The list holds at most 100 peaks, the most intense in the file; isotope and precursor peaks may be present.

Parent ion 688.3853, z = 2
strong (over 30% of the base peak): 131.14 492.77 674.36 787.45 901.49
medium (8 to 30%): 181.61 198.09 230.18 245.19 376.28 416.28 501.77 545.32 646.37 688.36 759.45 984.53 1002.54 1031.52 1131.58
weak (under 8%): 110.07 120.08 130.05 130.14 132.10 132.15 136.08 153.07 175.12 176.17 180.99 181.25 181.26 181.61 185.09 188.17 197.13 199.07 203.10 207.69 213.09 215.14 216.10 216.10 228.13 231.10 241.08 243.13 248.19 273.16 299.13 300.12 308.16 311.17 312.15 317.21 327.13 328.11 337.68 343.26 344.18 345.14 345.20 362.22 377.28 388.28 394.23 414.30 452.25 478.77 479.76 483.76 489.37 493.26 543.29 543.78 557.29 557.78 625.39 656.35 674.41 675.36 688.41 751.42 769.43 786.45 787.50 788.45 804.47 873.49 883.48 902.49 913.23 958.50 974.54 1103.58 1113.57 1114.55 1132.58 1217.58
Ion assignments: 132.10: y(1), 245.19: y(2), 317.21: b(1), 416.28: b(2), 545.32: b(3), 674.36: b(4), 787.45: b(5), 901.49: b(6), 1002.54: b(7), 1131.58: b(8), 656.35: b(4)-H2O, 769.43: b(5)-H2O, 883.48: b(6)-H2O, 984.53: b(7)-H2O, 1113.57: b(8)-H2O, 1114.55: b(8)-NH3, 388.28: a(2), 646.37: a(4), 759.45: a(5), 873.49: a(6), 974.54: a(7), 1103.58: a(8), 198.09: int(NT-H2O), 203.10: int(TE-CO), 213.09: int(TE-H2O), 215.14: int(EL-CO), 216.10: int(NT), 228.13: int(LN), 231.10: int(TE), 243.13: int(EL), 327.13: int(NTE-H2O), 344.18: int(TEL), 345.14: int(NTE), 130.14: reporter ion, 131.14: reporter ion, 132.15: reporter ion isotope, 675.36: b(4) isotope, 788.45: b(5) isotope, 902.49: b(6) isotope, 1132.58: b(8) isotope
Top candidate: [+229.1629]-SVEELNTELL
Certainty: near certain
Modifications: a TMT 6/10/11-plex tag on the N-terminus
Precursor mass error: +8.4 ppm
Share of listed intensity explained: 65%
Bond coverage: 9 of 9
Protein match: Large ribosomal subunit protein uL29 (rpmC, P0A7M8)
Protein positions: 10-19
Organism: Escherichia coli
Termini: one end was not made by the enzyme
Residues the ladder does not order: none

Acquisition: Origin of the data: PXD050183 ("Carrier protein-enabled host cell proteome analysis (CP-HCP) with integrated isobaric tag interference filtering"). Species sampled: Escherichia coli. The sample: strain: DH5-alpha; material: cell lysate digest; medium: LB broth. The peptides result from digestion with trypsin. Note that the data were acquired on Orbitrap Fusion with HCD fragmentation.